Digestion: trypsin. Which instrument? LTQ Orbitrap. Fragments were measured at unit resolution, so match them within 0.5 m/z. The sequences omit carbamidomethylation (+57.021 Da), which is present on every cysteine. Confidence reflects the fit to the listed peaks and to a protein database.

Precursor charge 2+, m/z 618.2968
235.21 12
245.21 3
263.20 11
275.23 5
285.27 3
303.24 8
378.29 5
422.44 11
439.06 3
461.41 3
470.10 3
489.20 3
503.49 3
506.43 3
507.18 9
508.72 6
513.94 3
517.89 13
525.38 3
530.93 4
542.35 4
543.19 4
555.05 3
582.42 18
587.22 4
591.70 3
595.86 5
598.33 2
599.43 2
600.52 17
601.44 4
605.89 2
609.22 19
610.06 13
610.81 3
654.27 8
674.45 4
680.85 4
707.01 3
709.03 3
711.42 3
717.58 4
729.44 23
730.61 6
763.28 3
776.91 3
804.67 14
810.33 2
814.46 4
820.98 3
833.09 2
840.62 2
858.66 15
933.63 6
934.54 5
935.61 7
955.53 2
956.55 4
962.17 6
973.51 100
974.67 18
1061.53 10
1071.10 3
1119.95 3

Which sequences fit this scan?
{"YVDEFCLQR(+6)": "firm, 99%"}

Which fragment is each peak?
| m/z | ion |
|---|---|
| 235.21 | a2 |
| 245.21 | b2-18 |
| 263.20 | b2 |
| 378.29 | b3 |
| 422.44 | y3 |
| 489.20 | b4-18 |
| 507.18 | b4 |
| 582.42 | y4 |
| 609.22 | precursor-18^2+ |
| 654.27 | b5 |
| 729.44 | y5 |
| 730.61 | y5 isotope |
| 814.46 | b6 |
| 858.66 | y6 |
| 955.53 | y7-18 |
| 956.55 | y7-17 |
| 973.51 | y7 |
| 974.67 | y7 isotope |

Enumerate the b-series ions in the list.
b2, b3, b4, b5 and b6.

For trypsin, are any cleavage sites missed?
None.

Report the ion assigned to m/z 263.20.
What appears at m/z 263.20 is b2, namely the first 2 residues (YV), charge 1+.

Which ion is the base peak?
What appears at m/z 973.51 is y7, namely the last 7 residues (DEFCLQR), charge 1+.